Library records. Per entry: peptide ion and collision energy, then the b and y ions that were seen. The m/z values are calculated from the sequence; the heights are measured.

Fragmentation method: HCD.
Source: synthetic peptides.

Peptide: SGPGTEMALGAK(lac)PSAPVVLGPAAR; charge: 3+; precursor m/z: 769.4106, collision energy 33
175.119 → 693 [y1+],
246.156 → 59 [y2+],
414.246 → 67 [y4+],
440.274 → 94 [y9++],
471.267 → 404 [y5+],
584.352 → 280 [y6+],
683.420 → 274 [y7+],
782.488 → 120 [y8+],
844.387 → 76 [b9+],
879.541 → 999 [y9+],
950.578 → 95 [y10+],
972.445 → 173 [b11+],
1031.038 → 105 [b22++],
1037.610 → 72 [y11+],
1134.663 → 650 [y12+],
1172.562 → 190 [b12+],
1427.683 → 70 [b15+]

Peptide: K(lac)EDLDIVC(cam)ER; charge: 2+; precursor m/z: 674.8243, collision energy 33
175.119 → 625 [y1+],
330.166 → 662 [b2+],
445.193 → 999 [b3+],
673.304 → 168 [b5+]

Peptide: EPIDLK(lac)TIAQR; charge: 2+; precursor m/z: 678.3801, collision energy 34
175.119 → 407 [y1+],
227.103 → 120 [b2+],
303.178 → 119 [y2+],
374.215 → 464 [y3+],
394.735 → 38 [y6++],
487.299 → 275 [y4+],
568.298 → 26 [b5+],
588.346 → 999 [y5+],
613.859 → 49 [y10++],
788.462 → 992 [y6+],
901.547 → 386 [y7+],
1016.573 → 993 [y8+],
1129.658 → 294 [y9+]

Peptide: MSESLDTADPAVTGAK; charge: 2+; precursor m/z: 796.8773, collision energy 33
147.113 → 357 [y1+],
219.080 → 166 [b2+],
348.122 → 164 [b3+],
376.219 → 507 [y4+],
435.154 → 133 [b4+],
475.287 → 173 [y5+],
643.377 → 999 [y7+],
758.404 → 332 [y8+],
829.441 → 204 [y9+],
930.489 → 146 [y10+],
1045.516 → 481 [y11+],
1158.600 → 155 [y12+]

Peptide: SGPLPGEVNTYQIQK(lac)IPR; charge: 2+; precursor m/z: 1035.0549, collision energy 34
175.119 → 361 [y1+],
242.114 → 750 [b3+],
272.172 → 351 [y2+],
355.198 → 146 [b4+],
385.256 → 105 [y3+],
585.372 → 126 [y4+],
713.430 → 160 [y5+],
826.515 → 188 [y6+],
857.960 → 221 [y14++],
954.573 → 183 [y7+],
1117.636 → 224 [y8+],
1218.684 → 204 [y9+],
1332.727 → 449 [y10+],
1431.795 → 264 [y11+],
1617.859 → 167 [y13+],
1714.912 → 999 [y14+]

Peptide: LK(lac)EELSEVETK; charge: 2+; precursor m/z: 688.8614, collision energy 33
147.113 → 259 [y1+],
248.160 → 238 [y2+],
314.207 → 439 [b2+],
377.203 → 136 [y3+],
443.250 → 137 [b3+],
476.271 → 197 [y4+],
572.293 → 80 [b4+],
605.314 → 110 [y5+],
632.319 → 92 [y10++],
692.346 → 310 [y6+],
805.430 → 227 [y7+],
934.473 → 328 [y8+],
1063.515 → 999 [y9+],
1263.631 → 106 [y10+]

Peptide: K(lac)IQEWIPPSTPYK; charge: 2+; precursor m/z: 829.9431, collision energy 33
147.113 → 49 [y1+],
310.176 → 10 [y2+],
314.207 → 245 [b2+],
395.211 → 10 [y7++],
407.229 → 122 [y3+],
442.266 → 90 [b3+],
508.277 → 37 [y4+],
571.309 → 96 [b4+],
595.309 → 18 [y5+],
692.361 → 59 [y6+],
757.388 → 40 [b5+],
789.414 → 999 [y7+],
870.472 → 23 [b6+],
902.498 → 102 [y8+],
1088.578 → 51 [y9+],
1217.620 → 36 [y10+],
1345.679 → 65 [y11+]

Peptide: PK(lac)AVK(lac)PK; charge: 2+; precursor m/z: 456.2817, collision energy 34
147.113 → 265 [y1+],
244.166 → 999 [y2+],
298.176 → 504 [b2+],
369.213 → 437 [b3+],
383.229 → 34 [b6++],
407.755 → 34 [y6++],
444.282 → 344 [y3+],
468.282 → 393 [b4+],
543.350 → 180 [y4+],
614.387 → 674 [y5+],
668.398 → 200 [b5+],
814.503 → 599 [y6+]

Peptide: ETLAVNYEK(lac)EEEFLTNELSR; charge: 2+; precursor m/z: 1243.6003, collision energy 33
175.119 → 313 [y1+],
231.098 → 286 [b2+],
262.151 → 342 [y2+],
344.182 → 698 [b3+],
375.235 → 423 [y3+],
415.219 → 753 [b4+],
504.278 → 285 [y4+],
514.287 → 114 [b5+],
618.321 → 527 [y5+],
628.330 → 79 [b6+],
719.368 → 986 [y6+],
791.393 → 50 [b7+],
832.452 → 646 [y7+],
920.436 → 36 [b8+],
979.521 → 809 [y8+],
1108.563 → 623 [y9+],
1120.552 → 37 [b9+],
1237.606 → 868 [y10+],
1366.649 → 999 [y11+],
1566.765 → 777 [y12+],
1695.807 → 586 [y13+],
1858.870 → 355 [y14+],
1972.913 → 494 [y15+]

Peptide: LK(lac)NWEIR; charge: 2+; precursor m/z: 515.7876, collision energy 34
175.119 → 156 [y1+],
288.203 → 237 [y2+],
302.166 → 5 [y4++],
314.207 → 141 [b2+],
372.190 → 3 [b5++],
417.246 → 79 [y3+],
428.250 → 37 [b3+],
459.246 → 31 [y6++],
603.325 → 191 [y4+],
614.330 → 4 [b4+],
717.368 → 999 [y5+],
743.372 → 4 [b5+],
917.484 → 372 [y6+]

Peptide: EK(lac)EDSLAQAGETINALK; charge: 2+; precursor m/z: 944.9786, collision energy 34
147.113 → 340 [y1+],
260.197 → 277 [y2+],
330.166 → 616 [b2+],
331.234 → 200 [y3+],
445.277 → 396 [y4+],
459.209 → 130 [b3+],
558.361 → 171 [y5+],
659.409 → 280 [y6+],
845.473 → 519 [y8+],
880.457 → 162 [y16++],
916.510 → 704 [y9+],
1044.568 → 439 [y10+],
1115.605 → 999 [y11+],
1228.690 → 218 [y12+],
1315.722 → 150 [y13+],
1430.749 → 228 [y14+],
1559.791 → 156 [y15+]